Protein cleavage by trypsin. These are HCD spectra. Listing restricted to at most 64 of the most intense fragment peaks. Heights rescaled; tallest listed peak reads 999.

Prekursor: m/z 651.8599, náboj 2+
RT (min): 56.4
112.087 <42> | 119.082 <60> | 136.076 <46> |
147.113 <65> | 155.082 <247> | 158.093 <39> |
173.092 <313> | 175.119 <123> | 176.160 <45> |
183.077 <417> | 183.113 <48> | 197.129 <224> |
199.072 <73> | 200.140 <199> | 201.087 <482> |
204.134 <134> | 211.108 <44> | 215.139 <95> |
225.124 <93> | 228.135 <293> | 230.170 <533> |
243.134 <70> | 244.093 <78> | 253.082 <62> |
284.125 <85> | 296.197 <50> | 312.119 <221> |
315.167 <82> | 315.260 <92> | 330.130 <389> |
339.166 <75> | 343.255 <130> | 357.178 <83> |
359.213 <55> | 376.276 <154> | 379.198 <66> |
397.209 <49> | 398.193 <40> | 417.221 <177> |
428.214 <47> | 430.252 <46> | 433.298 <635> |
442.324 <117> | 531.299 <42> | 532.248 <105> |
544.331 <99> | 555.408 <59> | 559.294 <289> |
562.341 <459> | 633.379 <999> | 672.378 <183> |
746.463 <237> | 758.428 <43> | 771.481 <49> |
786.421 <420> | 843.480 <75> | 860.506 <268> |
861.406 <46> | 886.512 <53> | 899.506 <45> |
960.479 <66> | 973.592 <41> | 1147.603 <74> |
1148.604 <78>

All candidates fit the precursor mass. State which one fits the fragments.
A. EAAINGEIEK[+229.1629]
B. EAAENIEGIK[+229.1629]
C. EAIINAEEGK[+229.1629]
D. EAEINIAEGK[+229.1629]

D. A count of matched b and y ions gives 2 for A, 2 for B, 4 for C and 9 for D.

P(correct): 0.99
Ions assigned:
- 173.09: a2
- 183.08: b2-H2O
- 200.14: internal-IN-CO
- 201.09: b2
- 215.14: internal-EI-CO
- 225.12: internal-EI-H2O
- 228.14: internal-IN
- 230.17: intact tag
- 243.13: internal-EI
- 312.12: b3-H2O
- 330.13: b3
- 339.17: internal-EIN-H2O
- 357.18: internal-EIN
- 376.28: y1
- 428.21: internal-AEIN
- 433.30: y2
- 544.33: y3-H2O
- 562.34: y3
- 633.38: y4
- 746.46: y5
- 843.48: y6-NH3
- 860.51: y6
- 973.59: y7